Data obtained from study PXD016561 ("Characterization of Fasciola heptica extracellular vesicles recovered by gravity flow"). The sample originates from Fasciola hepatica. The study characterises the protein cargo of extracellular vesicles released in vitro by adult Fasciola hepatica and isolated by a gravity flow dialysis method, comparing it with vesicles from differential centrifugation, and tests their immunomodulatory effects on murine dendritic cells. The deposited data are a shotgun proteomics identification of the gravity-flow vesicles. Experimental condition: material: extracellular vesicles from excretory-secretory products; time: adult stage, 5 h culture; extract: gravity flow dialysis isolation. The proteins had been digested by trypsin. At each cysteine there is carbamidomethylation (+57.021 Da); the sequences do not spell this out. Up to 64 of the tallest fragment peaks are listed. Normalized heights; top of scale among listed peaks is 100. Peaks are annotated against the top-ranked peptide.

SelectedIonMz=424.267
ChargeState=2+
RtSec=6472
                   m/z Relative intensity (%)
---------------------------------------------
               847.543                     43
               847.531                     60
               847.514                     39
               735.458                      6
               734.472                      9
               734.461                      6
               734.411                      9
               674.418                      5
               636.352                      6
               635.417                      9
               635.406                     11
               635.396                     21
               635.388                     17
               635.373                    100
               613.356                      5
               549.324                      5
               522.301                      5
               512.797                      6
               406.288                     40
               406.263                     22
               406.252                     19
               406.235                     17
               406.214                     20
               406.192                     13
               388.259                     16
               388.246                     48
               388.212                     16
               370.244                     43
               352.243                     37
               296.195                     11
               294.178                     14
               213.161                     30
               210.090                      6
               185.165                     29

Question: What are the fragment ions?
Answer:
- 294.178: y2 +FK
- 522.301: y4 +DL
- 635.373: y5 +L
- 213.161: b2 +LV
- 185.165: a2
- 847.531: parent

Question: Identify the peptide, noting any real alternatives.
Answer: LVLDLFK (confidence 90%)